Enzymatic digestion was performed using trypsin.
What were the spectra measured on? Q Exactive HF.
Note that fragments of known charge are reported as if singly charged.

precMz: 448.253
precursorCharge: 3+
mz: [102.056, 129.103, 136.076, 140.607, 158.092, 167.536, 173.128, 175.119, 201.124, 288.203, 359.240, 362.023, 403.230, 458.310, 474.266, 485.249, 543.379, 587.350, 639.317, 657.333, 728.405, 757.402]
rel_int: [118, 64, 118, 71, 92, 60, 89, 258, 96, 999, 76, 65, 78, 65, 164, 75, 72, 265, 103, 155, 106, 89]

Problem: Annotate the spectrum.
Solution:
175.119 → y(1) +R
288.203 → y(2) +I
403.230 → y(3) +D
474.266 → y(4) +A
587.350 → y(5) +I
485.249 → b(4)
657.333 → b(6) +AT
158.092 → y(1)-NH3
639.317 → b(6)-H2O
173.128 → int(TV-CO)
201.124 → int(TV)
102.056 → imm. E

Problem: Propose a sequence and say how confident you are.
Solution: AREQATVIADIR
P(correct): 0.99
Alternative assignments: nothing close